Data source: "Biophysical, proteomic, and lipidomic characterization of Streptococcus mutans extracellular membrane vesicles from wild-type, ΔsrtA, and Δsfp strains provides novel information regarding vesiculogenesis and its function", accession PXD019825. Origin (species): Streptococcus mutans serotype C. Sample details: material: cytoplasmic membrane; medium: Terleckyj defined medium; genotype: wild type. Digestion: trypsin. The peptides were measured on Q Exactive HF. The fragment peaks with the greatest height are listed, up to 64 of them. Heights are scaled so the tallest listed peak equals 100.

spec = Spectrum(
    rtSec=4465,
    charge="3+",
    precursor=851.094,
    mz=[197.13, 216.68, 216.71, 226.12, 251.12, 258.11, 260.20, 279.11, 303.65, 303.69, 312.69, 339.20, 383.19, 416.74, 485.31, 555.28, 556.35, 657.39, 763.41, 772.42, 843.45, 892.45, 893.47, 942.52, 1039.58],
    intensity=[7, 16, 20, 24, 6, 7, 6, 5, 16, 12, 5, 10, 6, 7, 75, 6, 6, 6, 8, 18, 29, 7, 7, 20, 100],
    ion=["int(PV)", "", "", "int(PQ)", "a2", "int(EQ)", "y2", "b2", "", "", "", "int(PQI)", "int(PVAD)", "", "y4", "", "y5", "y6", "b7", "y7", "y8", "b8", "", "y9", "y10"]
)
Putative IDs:
1. MFKGVTVEQANC(cam)FPVADTAPQIK 99%
Mods: carbamidomethylation on C12
Elemental formula: C113H179N29O34S2
Bonds covered: 11 of 22
From protein: DUF664 domain-containing protein (IGS65_000680, A0AAX1K2N7)
Residues: 21-43
Neutral mass: 2550.260 Da
Residues whose order the peaks leave open: M1-F2, K3-V7, Q9-F13, P20-Q21, I22-K23